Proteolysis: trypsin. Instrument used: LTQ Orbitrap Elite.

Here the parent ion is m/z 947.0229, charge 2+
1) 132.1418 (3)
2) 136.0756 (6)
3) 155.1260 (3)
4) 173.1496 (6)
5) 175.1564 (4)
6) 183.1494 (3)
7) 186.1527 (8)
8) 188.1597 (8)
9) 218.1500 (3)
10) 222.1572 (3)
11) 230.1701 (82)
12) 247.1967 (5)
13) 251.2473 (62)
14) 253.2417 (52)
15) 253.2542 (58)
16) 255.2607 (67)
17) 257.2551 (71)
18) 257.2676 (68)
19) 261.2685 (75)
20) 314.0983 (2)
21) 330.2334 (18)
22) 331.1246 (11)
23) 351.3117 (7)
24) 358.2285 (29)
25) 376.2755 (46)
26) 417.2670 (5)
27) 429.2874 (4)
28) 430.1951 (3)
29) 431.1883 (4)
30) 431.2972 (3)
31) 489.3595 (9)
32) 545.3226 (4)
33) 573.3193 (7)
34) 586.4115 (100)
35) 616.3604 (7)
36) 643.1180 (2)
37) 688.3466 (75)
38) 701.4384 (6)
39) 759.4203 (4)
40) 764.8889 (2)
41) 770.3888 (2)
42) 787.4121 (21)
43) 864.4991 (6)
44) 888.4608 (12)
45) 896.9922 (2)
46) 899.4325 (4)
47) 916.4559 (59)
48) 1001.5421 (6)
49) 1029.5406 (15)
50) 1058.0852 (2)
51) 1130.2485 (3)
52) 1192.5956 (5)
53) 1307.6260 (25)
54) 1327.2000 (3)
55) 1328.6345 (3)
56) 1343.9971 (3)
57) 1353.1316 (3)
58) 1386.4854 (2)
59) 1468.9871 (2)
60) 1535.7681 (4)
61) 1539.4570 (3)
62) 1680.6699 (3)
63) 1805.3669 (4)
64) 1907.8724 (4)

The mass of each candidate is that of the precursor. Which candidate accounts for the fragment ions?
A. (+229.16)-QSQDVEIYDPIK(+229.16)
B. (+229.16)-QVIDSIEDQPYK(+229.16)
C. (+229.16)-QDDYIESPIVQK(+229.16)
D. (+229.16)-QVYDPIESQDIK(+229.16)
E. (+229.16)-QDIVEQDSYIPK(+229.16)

A - (+229.16)-QSQDVEIYDPIK(+229.16). Matched b and y ions by option: 13 for A, 2 for B, 2 for C, 3 for D and 4 for E.

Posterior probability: 0.99
Peak identities: [(136.0756, "imm. Y"), (230.1701, "cleaved tag"), (330.2334, "a1"), (331.1246, "int. SQD"), (358.2285, "b1"), (376.2755, "y1"), (417.2670, "a2"), (430.1951, "int. SQDV"), (489.3595, "y2"), (545.3226, "a3"), (573.3193, "b3"), (586.4115, "y3"), (688.3466, "b4"), (701.4384, "y4"), (759.4203, "a5"), (770.3888, "b5-NH3"), (787.4121, "b5"), (864.4991, "y5"), (888.4608, "a6"), (899.4325, "b6-NH3"), (916.4559, "b6"), (1001.5421, "a7"), (1029.5406, "b7"), (1192.5956, "b8"), (1307.6260, "b9")]